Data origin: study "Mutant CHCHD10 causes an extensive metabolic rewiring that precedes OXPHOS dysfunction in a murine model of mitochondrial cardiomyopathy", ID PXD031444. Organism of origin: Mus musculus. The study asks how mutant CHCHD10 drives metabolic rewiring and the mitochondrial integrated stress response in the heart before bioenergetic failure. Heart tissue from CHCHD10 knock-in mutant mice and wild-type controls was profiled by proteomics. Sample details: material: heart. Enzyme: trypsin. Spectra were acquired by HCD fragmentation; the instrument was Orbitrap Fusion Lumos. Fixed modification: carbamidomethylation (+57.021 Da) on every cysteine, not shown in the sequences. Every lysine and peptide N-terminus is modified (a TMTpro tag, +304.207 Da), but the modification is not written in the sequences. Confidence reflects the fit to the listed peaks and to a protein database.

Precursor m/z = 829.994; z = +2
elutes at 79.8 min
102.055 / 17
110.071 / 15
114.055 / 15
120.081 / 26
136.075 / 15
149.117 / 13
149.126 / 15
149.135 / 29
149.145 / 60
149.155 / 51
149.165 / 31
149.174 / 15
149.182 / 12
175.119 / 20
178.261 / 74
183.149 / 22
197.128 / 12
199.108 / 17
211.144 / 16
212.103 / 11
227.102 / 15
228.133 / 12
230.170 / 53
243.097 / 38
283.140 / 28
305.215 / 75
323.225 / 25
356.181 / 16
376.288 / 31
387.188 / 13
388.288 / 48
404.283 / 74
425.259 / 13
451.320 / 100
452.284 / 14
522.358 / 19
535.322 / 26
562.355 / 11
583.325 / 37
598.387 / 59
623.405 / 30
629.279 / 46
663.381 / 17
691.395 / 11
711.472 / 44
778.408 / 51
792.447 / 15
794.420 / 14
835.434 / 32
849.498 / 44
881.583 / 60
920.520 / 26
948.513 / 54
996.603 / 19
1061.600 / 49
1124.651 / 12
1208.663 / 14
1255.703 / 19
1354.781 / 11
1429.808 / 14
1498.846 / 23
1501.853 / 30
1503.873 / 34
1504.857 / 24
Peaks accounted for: y1+ 451.32, whole tag 305.22, b1+ 404.28, y5+ 881.58, y2+ 598.39, b6+ 948.51, b4+ 778.41, b7+ 1061.60, y3+ 711.47, b5+ 835.43, a1+ 376.29, immonium F 120.08, a6+ 920.52, b2+ 535.32, y6+ 996.60, y8+ 1255.70, b3+ 663.38, b8+ 1208.66
Candidates, best first: {"VMQN[Deamidated]GLLFK": "confident, 99%"}
Formula: C64[13C]14H129N13[15N]4O19S; Calculated mass: 1657.9722 Da; Matched intensity: 41%; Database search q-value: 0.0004; Protein: Glycerol-3-phosphate dehydrogenase 1-like protein (Gpd1l, Q3ULJ0); Organism: Mus musculus; Precursor neutral mass: 1657.973 Da